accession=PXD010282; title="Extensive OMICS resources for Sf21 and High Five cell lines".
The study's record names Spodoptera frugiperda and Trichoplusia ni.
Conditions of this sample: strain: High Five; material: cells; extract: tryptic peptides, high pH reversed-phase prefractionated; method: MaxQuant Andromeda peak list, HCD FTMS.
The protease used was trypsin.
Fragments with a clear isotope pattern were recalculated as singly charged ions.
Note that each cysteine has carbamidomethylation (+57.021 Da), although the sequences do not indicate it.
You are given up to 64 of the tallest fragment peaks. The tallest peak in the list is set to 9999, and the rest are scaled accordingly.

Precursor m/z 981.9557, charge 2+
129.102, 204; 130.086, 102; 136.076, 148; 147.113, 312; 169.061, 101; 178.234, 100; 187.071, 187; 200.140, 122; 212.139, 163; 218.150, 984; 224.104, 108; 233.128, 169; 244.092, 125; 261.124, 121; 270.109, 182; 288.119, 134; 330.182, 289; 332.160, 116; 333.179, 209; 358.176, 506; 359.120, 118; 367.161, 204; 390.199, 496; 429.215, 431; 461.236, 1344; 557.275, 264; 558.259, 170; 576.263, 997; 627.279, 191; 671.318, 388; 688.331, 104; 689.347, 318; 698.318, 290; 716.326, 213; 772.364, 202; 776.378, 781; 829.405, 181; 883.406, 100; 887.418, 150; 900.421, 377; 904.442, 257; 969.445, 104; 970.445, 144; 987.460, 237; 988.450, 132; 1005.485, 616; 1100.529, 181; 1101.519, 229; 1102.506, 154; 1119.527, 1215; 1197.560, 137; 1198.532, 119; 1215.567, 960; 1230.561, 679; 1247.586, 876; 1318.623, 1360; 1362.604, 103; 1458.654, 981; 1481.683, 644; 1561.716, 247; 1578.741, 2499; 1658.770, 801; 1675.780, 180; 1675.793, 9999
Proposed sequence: EGTPPYAQNTQSIDAGDAK
Match confidence: almost certain
Chemical formula: C82H127N23O33
Precursor mass error: +0.1 ppm
Matched intensity: 86%
Backbone bonds with an ion: 17 of 18
Species: Trichoplusia ni
Order not shown by the fragments: E1-G2
Assigned peaks:
129.102  y1-H2O
130.086  y1-NH3
136.076  imm. Y
147.113  y1
169.061  b2-H2O
187.071  b2
200.140  y2-H2O
218.150  y2
233.128  int PY-CO
244.092  int DAG
261.124  int PY
270.109  b3-H2O
288.119  b3
332.160  int PYA
333.179  y3
358.176  int PPY
359.120  int DAGD
367.161  b4-H2O
390.199  y4
429.215  int PPYA
461.236  y5
557.275  int PPYAQ
576.263  y6
627.279  b6-H2O
671.318  int PPYAQN
688.331  a7
689.347  y7
698.318  b7-H2O
716.326  b7
776.378  y8
887.418  y9-NH3
904.442  y9
988.450  y10-NH3
1005.485  y10
1101.519  y11-H2O
1102.506  y11-NH3
1119.527  y11
1230.561  y12-NH3
1247.586  y12
1318.623  y13
1481.683  y14
1561.716  y15-NH3
1578.741  y15
1658.770  y16-NH3
1675.793  y16